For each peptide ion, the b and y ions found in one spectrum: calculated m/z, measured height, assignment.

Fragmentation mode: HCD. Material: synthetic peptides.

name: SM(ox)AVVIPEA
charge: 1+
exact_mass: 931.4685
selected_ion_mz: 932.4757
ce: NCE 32
mz: [219.098,235.075,306.112,316.150,405.180,429.234,504.249,617.333]
h: [1,27,59,36,100,12,52,6]
annotation: ["y2","b2","b3","y3","b4","y4","b5","b6"]

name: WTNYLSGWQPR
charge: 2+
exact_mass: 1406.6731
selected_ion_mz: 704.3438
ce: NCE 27
mz: [175.119,272.172,288.134,400.230,402.177,422.227,560.780,565.241,586.310,611.304,643.331,678.325,730.363,765.357,822.378,843.447,1006.510,1008.457,1120.553,1136.516,1221.601,1233.569]
h: [3,33,21,17,15,1,1,12,9,1,39,7,100,2,1,60,27,1,52,1,17,3]
annotation: ["y1","y2","b2","y3","b3","y7^2","y9^2","b4","y4","y10^2","y5","b5","y6","b6","b7","y7","y8","b8","y9","b9","y10","b10"]

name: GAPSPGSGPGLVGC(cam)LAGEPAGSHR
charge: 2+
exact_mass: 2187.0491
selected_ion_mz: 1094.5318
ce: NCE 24
mz: [175.119,226.119,312.178,313.151,399.210,410.203,456.231,467.225,527.268,554.257,611.278,624.321,753.364,765.353,789.396,810.385,817.907,861.423,878.437,881.422,938.460,977.505,981.976,1030.503,1034.526,1066.021,1154.537,1194.557,1211.559,1307.641,1310.627,1378.678,1423.711,1480.733,1564.742,1577.785,1634.807,1721.839,1732.832,1778.860,1875.913,1876.886,1962.945]
h: [10,3,4,5,2,1,5,2,1,7,7,37,3,1,5,16,7,5,7,8,90,12,3,100,2,5,3,1,24,4,9,4,1,2,9,8,6,1,2,1,4,5,2]
annotation: ["y1","b3","y2","b4","y3","b5","y4","b6","y5","b7","b8","y6","y7","b10","y16^2","y8","y17^2","y18^2","b11","y9","y20^2","b12","y21^2","y22^2","b13","y23^2","y11","b14","y12","b15","y13","b16","y14","y15","b18","y16","y17","y18","b20","y19","y20","b22","y21"]

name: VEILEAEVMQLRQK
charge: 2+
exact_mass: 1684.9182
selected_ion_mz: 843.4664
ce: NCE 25
mz: [147.113,229.118,275.171,342.202,431.272,455.286,544.357,655.366,672.415,672.869,729.411,784.409,803.456,883.477,902.524,1031.567,1102.604,1231.646,1344.730,1411.761]
h: [24,76,20,75,38,24,18,26,39,39,100,31,57,20,48,57,91,79,35,19]
annotation: ["y1","b2","y2","b3","y3","b4","y4","b6","y5","y11^2","y12^2","b7","y6","b8","y7","y8","y9","y10","y11","b12"]

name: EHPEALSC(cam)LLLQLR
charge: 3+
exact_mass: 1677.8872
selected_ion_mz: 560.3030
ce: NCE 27
mz: [175.119,208.634,265.176,267.109,282.624,288.203,321.719,339.166,364.162,378.261,382.682,416.262,458.276,462.698,493.204,501.792,519.240,529.346,564.241,575.782,632.324,642.430,677.325,696.353,706.900,752.895,755.514,764.357,915.544,924.388,1002.576,1037.472,1115.661,1150.556,1186.698,1263.640]
h: [7,1,6,6,1,12,8,7,1,3,5,41,4,6,1,1,11,100,11,4,1,67,14,1,2,1,19,6,4,19,2,18,1,4,1,1]
annotation: ["y1","y3^2","y4^2","b2","b5^2","y2","y5^2","b6^2","b3","y6^2","b7^2","y3","y7^2","b8^2","b4","y8^2","b9^2","y4","b5","b10^2","b11^2","y5","b6","b12^2","y12^2","b13^2","y6","b7","y7","b8","y8","b9","y9","b10","y10","b11"]

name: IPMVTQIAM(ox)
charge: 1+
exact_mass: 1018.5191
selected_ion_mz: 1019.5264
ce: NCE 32
mz: [166.053,211.144,237.090,342.185,350.174,441.253,478.233,542.301,579.281,670.359,678.349,783.443,854.480,906.442]
h: [15,23,26,39,14,39,6,22,7,100,2,24,8,5]
annotation: ["y1","b2","y2","b3","y3","b4","y4","b5","y5","b6","y6","b7","b8","y8"]

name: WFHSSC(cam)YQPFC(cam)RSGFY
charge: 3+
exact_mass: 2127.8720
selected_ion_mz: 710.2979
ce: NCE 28
mz: [182.081,323.143,329.150,403.158,484.690,517.232,548.719,558.246,597.245,629.304,645.278,789.335,805.309,828.845,872.361,900.872,936.403,968.372,974.406,1033.456,1096.431,1161.515,1340.552]
h: [14,1,6,5,5,26,4,3,1,4,4,19,17,1,1,3,14,12,2,100,9,2,1]
annotation: ["y1","b5^2","y2","b6^2","b7^2","y8^2","b8^2","b4","b9^2","y5","b5","y6","b6","b12^2","b13^2","b14^2","y7","b7","b15^2","y8","b8","y9","b10"]

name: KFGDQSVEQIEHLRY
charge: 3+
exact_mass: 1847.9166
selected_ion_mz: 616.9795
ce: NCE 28
mz: [182.081,338.182,451.266,544.280,588.325,663.310,699.836,701.360,717.368,762.378,787.384,830.452,834.429,860.918,891.421,958.510]
h: [100,14,17,11,32,14,10,25,36,15,45,22,18,58,21,17]
annotation: ["y1","y2","y3","y8^2","y4","b6","b12^2","y11^2","y5","b7","y13^2","y6","b14^2","y14^2","b8","y7"]

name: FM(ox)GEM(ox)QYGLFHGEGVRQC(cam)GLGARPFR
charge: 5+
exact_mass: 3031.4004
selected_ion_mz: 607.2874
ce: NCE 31
mz: [175.119,295.111,322.187,352.133,419.240,481.175,491.933,534.948,553.955,581.301,599.641,628.211,648.664,686.359,705.366,737.396,756.269,759.720,802.406,830.428,851.418]
h: [6,18,6,5,3,3,7,2,48,5,55,3,59,32,100,3,6,52,21,9,5]
annotation: ["y1","b2","y2","b3","y3","b4","y13^3","y14^3","y15^3","y10^2","y16^3","b5","y17^3","y18^3","y19^3","y13^2","b6","y20^3","y21^3","y15^2","y22^3"]

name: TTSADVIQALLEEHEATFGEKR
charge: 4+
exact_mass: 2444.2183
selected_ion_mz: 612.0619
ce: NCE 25
mz: [175.119,203.103,303.214,476.199,482.572,520.267,537.770,543.946,575.267,586.632,602.291,624.327,657.350,666.813,688.351,695.692,719.371,723.355,737.394,748.382,779.897,782.064,815.415,816.410,879.444,887.447,935.987,985.521,1043.034]
h: [5,72,5,7,6,12,6,7,19,18,13,30,14,32,7,29,15,67,6,71,56,11,100,26,88,7,57,14,21]
annotation: ["y1","b2","y2","b5","y12^3","y13^3","y9^2","y14^3","b6","y15^3","y10^2","y16^3","y17^3","y11^2","b7","y18^3","y19^3","y12^2","y6","y20^3","y13^2","y21^3","y14^2","b8","y15^2","b9","y16^2","y17^2","y18^2"]

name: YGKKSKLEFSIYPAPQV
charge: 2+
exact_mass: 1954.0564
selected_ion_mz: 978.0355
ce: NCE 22
mz: [343.198,511.287,674.351,692.409,806.940,855.467,867.993,874.467,919.496,934.536,1081.604,1150.578,1281.720,1444.783,1612.873]
h: [100,91,43,8,18,6,6,7,32,13,11,8,26,49,28]
annotation: ["y3","y5","y6","b6","b14^2","b15^2","y15^2","y8","b16^2","b8","b9","y10","b11","b12","b14"]

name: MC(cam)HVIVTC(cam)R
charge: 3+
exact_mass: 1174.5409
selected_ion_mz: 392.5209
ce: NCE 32
mz: [175.119,215.072,218.602,264.607,268.136,292.078,335.150,429.137,436.197,442.742,501.222,522.758,528.206,535.266,641.290,648.350,747.418]
h: [39,2,2,1,2,2,24,79,97,6,6,5,42,100,10,48,34]
annotation: ["y1","b3^2","y3^2","b4^2","y4^2","b2","y2","b3","y3","y7^2","b8^2","y8^2","b4","y4","b5","y5","y6"]

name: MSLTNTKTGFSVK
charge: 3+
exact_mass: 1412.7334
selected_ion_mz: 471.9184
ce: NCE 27
mz: [147.113,219.080,246.181,319.679,332.164,333.213,383.727,433.212,434.250,480.282,491.272,537.303,541.796,547.254,598.338,638.351,641.854,766.446,867.493,981.536,1082.584]
h: [8,8,2,1,1,2,1,1,1,1,7,3,27,2,34,10,100,3,3,3,3]
annotation: ["y1","b2","y2","y6^2","b3","y3","y7^2","b4","y8^2","y4","y9^2","y5","y10^2","b5","y11^2","y6","y12^2","y7","y8","y9","y10"]

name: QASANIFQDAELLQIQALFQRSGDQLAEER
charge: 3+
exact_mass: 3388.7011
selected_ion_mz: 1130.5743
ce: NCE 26
mz: [175.119,200.103,287.135,304.162,358.172,472.215,504.241,580.786,585.299,617.325,644.816,718.350,732.367,745.384,774.892,810.410,860.411,860.426,874.440,917.432,930.982,975.453,995.011,1046.490,1051.553,1108.095,1172.616,1208.135,1265.648,1265.656,1288.617,1288.624,1329.678,1403.212,1459.754,1516.775,1552.294,1595.810]
h: [3,16,7,6,7,11,2,2,15,1,3,7,6,14,5,7,2,2,14,1,10,3,19,1,19,18,14,26,40,40,2,2,39,100,18,16,6,9]
annotation: ["y1","b2","b3","y2","b4","b5","y4","y10^2","b6","y5","y11^2","y12^2","b7","y6","y13^2","y14^2","y7","b8","y15^2","y8","y16^2","b9","y17^2","b10","y18^2","y19^2","y20^2","y21^2","y22^2","b23^2","b12","y11","y23^2","y24^2","y25^2","y26^2","y27^2","y28^2"]